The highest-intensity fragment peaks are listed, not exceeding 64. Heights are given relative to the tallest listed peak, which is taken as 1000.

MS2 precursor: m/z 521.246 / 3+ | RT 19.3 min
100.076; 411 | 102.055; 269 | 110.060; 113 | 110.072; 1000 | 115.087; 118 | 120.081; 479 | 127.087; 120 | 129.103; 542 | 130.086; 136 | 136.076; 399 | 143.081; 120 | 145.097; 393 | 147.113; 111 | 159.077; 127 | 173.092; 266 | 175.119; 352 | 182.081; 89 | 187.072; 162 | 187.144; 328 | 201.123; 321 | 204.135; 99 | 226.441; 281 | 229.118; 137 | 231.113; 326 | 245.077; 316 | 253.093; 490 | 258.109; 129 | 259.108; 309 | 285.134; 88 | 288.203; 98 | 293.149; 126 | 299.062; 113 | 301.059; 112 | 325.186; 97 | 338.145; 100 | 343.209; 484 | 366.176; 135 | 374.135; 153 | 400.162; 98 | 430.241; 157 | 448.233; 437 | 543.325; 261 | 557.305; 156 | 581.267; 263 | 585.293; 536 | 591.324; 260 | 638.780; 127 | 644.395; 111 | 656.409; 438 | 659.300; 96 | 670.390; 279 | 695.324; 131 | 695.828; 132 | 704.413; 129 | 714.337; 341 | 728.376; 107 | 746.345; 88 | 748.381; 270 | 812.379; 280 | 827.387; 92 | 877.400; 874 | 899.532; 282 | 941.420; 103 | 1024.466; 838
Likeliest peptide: ATLDHFYEHC[+57.0215]IR
Estimated confidence: almost certain, 99%
Mods: carbamidomethylation on C10
Calculated monoisotopic mass: 1560.7143 Da
Matched intensity: 51%
Bonds covered: 10 of 11
Protein match: Inositol 1,4,5-trisphosphate receptor-interacting protein (Itprip, Q3TNL8)
Protein's organism: Mus musculus
Fragment assignments: 102.055 [E immonium], 110.072 [H immonium], 120.081 [F immonium], 136.076 [Y immonium], 145.097 [a2], 173.092 [b2], 175.119 [y1], 201.123 [internal LD-CO], 229.118 [internal LD], 253.093 [internal DH], 285.134 [internal HF], 288.203 [y2], 293.149 [y4 2+], 366.176 [internal LDH], 400.162 [internal DHF], 448.233 [y3], 581.267 [y8 2+], 585.293 [y4], 638.780 [y9 2+], 695.324 [y10 2+], 695.828 [y10 2+ isotope], 714.337 [y5], 877.400 [y6], 1024.466 [y7]

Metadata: Derived from Mus musculus. A biotinylated, photoreactive chemoproteomics probe mimicking the osteogenic oxysterol 20(S)-hydroxycholesterol was used to map its protein interactors in membranes of living mouse fibroblasts. Probe pulldowns with competition by 20(S)-hydroxycholesterol and related sterols were quantified by TMT multiplexing or label-free analysis. Peptides were produced with trypsin as the protease. Fragmentation was done with HCD.